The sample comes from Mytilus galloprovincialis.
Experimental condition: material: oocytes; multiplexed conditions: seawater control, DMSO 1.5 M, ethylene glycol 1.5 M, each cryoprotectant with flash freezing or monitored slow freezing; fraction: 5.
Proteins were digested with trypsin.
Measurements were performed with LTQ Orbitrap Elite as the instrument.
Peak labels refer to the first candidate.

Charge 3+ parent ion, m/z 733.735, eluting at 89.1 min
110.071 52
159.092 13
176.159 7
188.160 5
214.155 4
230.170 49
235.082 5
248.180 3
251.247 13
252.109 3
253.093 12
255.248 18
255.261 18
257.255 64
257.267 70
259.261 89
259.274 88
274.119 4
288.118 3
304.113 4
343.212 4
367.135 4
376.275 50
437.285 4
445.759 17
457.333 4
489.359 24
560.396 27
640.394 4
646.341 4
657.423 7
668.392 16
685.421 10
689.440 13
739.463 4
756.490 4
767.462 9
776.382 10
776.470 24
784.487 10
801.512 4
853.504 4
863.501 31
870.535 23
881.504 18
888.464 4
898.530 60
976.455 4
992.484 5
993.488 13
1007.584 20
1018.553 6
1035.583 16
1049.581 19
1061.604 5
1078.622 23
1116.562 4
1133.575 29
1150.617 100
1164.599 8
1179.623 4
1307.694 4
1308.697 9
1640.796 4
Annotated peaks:
y1 376.275
y2 489.359
y3 560.396
y4 689.440
y5 776.470
y6 863.501
y7 1049.581
y8 1164.599
b4 685.421
b4++ 343.212
b5 784.487
b6 898.530
b7 1035.583
b8 1150.617
b4-NH3 668.392
b5-NH3 767.462
b6-NH3 881.504
b7-NH3 1018.553
a4 657.423
a5 756.490
a6 870.535
int(NH) 252.109
int(HD) 253.093
int(WS) 274.119
int(SEA) 288.118
int(SSE) 304.113
int(NHD) 367.135
imm(H) 110.071
imm(W) 159.092
whole tag 230.170
Best candidate: [TMT6plex]-IRGEVNHDWSSEAIK[TMT6plex]
Est. probability: 0.99
Lower-ranked matches: nothing close
Formula: C91[13C]8H157N25[15N]2O29; Bond coverage: 11 of 14; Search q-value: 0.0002; Source protein: Uncharacterized protein (MGAL_10B092382B, A0A8B6HP92); Taxon: Mytilus galloprovincialis; Residues the ladder does not order: I1-E4